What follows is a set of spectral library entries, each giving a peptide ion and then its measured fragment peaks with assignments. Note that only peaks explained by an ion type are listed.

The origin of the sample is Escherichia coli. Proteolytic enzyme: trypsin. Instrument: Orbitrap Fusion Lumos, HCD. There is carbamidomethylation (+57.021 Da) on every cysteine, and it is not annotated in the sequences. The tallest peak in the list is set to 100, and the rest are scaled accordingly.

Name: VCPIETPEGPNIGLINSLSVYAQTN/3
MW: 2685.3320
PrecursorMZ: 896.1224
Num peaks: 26
232.112 14 a2
234.109 76 y2
260.107 62 b2
340.188 24 internal-PIE
344.157 18 y3-18
362.168 27 y3
433.206 24 y4
441.236 20 internal-PIET
470.245 25 b4
578.258 20 y5-18
596.269 44 y5
599.288 59 b5
608.306 23 internal-PEGPNI
682.324 23 b6-18
700.335 100 b6
764.359 15 y7-18
782.371 26 y7
926.432 20 b8
964.482 15 y9-18
1078.521 25 y10-18
1096.531 21 y10
1194.552 17 b11
1307.634 23 b12
1364.659 22 b13
1477.739 30 b14
1590.824 19 b15
Estimated probability: 99%

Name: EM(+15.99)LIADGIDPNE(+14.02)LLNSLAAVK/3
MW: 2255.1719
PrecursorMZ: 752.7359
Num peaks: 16
277.086 14 b2
317.219 16 y3
372.160 18 b3-18
390.171 16 b3
485.245 28 b4-18
503.255 20 b4
641.875 100 y12^2
699.390 21 y13^2
702.417 57 y7
815.502 71 y8
859.424 27 b8
928.586 40 y9
974.454 36 b9
1071.643 26 y10
1185.550 14 b11
1282.743 19 y12
Estimated probability: 90%